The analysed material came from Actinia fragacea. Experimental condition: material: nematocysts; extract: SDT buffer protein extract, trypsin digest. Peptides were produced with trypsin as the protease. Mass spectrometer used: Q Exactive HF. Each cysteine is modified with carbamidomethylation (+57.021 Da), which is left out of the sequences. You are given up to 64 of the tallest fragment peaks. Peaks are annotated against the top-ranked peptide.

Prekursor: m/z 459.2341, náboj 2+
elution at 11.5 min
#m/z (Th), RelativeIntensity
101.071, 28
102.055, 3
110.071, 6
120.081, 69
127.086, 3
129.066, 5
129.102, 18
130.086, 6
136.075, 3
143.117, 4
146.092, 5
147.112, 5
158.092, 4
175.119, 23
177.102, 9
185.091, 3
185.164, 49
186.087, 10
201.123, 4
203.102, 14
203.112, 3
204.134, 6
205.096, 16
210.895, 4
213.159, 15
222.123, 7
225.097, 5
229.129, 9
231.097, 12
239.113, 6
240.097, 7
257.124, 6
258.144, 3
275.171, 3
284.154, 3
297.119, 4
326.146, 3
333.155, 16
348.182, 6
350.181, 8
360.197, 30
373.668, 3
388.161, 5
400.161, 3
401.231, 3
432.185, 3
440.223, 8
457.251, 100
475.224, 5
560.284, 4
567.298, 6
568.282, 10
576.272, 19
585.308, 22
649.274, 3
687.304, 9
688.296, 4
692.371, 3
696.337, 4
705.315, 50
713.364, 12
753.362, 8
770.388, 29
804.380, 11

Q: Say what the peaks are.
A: 175.119 [y_1], 360.197 [y_3], 457.251 [y_4], 229.129 [y_4++], 585.308 [y_5], 713.364 [y_6], 770.388 [y_7], 205.096 [b_2], 333.155 [b_3], 158.092 [y_1-NH3], 440.223 [y_4-NH3], 568.282 [y_5-NH3], 696.337 [y_6-NH3], 753.362 [y_7-NH3], 177.102 [a_2], 186.087 [int. GQ], 257.124 [int. QQ], 101.071 [immonium Q], 120.081 [immonium F]

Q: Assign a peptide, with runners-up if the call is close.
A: FGQQPGQR
Confidence: very strong, 99%